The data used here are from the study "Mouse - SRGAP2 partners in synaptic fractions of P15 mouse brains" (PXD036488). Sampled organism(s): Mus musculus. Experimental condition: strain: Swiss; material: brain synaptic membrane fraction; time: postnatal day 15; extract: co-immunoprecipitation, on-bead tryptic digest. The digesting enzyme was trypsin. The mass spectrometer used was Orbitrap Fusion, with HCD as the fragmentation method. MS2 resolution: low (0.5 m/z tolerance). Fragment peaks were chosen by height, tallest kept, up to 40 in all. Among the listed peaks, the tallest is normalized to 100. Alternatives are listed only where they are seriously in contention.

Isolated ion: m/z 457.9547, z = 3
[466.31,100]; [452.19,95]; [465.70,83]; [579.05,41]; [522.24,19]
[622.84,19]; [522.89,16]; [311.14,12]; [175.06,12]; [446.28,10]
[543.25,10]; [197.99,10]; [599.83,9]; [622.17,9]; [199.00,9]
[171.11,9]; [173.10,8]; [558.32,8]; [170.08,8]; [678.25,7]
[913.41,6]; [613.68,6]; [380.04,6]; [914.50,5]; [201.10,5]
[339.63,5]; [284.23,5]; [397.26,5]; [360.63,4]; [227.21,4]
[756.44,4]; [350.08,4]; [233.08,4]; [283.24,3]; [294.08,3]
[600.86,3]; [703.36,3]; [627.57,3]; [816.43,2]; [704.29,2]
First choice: QSIIPLRLIYR
Reliability: firm, 99%
Mods: none | Calculated mass: 1370.8398 Da | Precursor error: +1.8 ppm | Matched intensity: 53% | Backbone bonds with an ion: 5 of 10 | From protein: Disintegrin and metalloproteinase domain-containing protein 22 (Adam22, Q9R1V6) | Species: Mus musculus | Precursor neutral mass: 1370.842 Da
Assignments: precursor-H2O+++ = 452.19; y7++ = 465.70; y9++ = 579.05; y8++ or b5-NH3 = 522.24; y10++ = 622.84; b3-H2O or y7+++ = 311.14; y1 = 175.06; b2-H2O = 197.99; b10++ = 599.83; y5++ = 360.63